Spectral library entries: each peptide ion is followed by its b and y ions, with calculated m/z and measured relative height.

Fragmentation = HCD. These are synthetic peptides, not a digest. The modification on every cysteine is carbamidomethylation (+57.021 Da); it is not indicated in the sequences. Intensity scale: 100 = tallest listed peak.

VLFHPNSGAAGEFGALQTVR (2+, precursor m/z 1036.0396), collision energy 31
    175.119;9 = y1
    213.160;10 = b2
    274.187;2 = y2
    360.228;3 = b3
    497.287;37 = b4
    503.294;5 = y4
    594.340;2 = b5
    616.378;4 = y5
    687.415;3 = y6
    708.383;3 = b6
    744.436;6 = y7
    787.900;16 = y16^2
    795.415;3 = b7
    852.436;1 = b8
    856.429;16 = y17^2
    891.505;9 = y8
    923.473;2 = b9
    929.963;5 = y18^2
    986.505;2 = y19^2
    994.510;3 = b10
    1020.547;2 = y9
    1077.569;12 = y10
    1148.606;11 = y11
    1180.575;2 = b12
    1219.643;5 = y12
    1276.664;9 = y13
    1363.696;10 = y14
    1455.702;2 = b15
    1477.739;10 = y15
    1574.792;100 = y16
    1711.851;4 = y17

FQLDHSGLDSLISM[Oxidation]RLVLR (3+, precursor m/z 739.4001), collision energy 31
    175.119;20 = y1
    276.134;100 = b2
    389.218;10 = b3
    504.245;10 = b4
    602.366;29 = y10^2
    641.304;15 = b5
    659.879;5 = y11^2
    744.932;24 = y13^2
    788.448;44 = y14^2
    856.977;46 = y15^2
    914.491;39 = y16^2
    964.999;5 = b17^2
    971.033;54 = y17^2
    1013.469;10 = b9
    1021.541;2 = b18^2

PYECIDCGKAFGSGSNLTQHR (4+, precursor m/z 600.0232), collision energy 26
    175.119;17 = y1
    261.123;33 = b2
    271.146;11 = y4^2
    312.178;17 = y2
    327.688;11 = y5^2
    384.709;11 = y6^2
    390.166;17 = b3
    440.236;33 = y3
    456.736;11 = y8^2
    500.252;6 = y9^2
    528.763;17 = y10^2
    540.595;28 = y15^3
    541.284;100 = y4
    550.197;11 = b4
    578.937;11 = y16^3
    597.750;6 = b10^2
    602.297;22 = y11^2
    616.632;6 = y17^3
    637.815;22 = y12^2
    654.368;28 = y5
    663.281;11 = b5
    669.976;28 = y18^3
    712.990;39 = y19^3
    730.374;11 = y14^2
    767.344;56 = y20^3
    768.411;11 = y6
    771.821;11 = b14^2
    778.308;22 = b6
    810.389;11 = y15^2
    815.337;6 = b15^2
    867.902;17 = y16^2
    872.359;33 = b16^2
    924.445;11 = y17^2
    1004.460;6 = y18^2

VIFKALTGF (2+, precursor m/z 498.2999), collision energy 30
    166.086;30 = y1
    213.160;30 = b2
    223.108;22 = y2
    324.155;10 = y3
    437.239;3 = y4
    448.766;3 = y8^2
    508.277;3 = y5
    559.360;4 = b5
    636.372;15 = y6
    672.444;5 = b6
    773.492;4 = b7
    783.440;100 = y7
    830.513;2 = b8
    896.524;13 = y8

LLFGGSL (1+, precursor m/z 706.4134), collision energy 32
    132.102;7 = y1
    219.134;23 = y2
    227.175;100 = b2
    276.155;17 = y3
    333.177;14 = y4
    374.244;12 = b3
    431.265;11 = b4
    480.245;79 = y5
    488.287;7 = b5
    575.319;13 = b6
    593.329;13 = y6

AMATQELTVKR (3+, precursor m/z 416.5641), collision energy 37
    175.119;79 = y1
    203.085;38 = b2
    252.169;6 = y4^2
    274.122;2 = b3
    303.214;27 = y2
    308.711;6 = y5^2
    373.232;2 = y6^2
    402.282;31 = y3
    437.261;3 = y7^2
    487.785;7 = y8^2
    503.330;89 = y4
    523.304;3 = y9^2
    616.414;90 = y5
    745.457;100 = y6
    873.515;41 = y7
    974.563;6 = y8
    1045.600;3 = y9

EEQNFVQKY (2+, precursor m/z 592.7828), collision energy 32
    182.081;20 = y1
    259.092;13 = b2
    310.176;100 = y2
    387.151;8 = b3
    438.235;30 = y3
    501.194;8 = b4
    537.303;30 = y4
    648.262;11 = b5
    684.372;16 = y5
    747.331;4 = b6
    798.414;29 = y6
    875.389;3 = b7
    926.473;16 = y7
    1055.516;2 = y8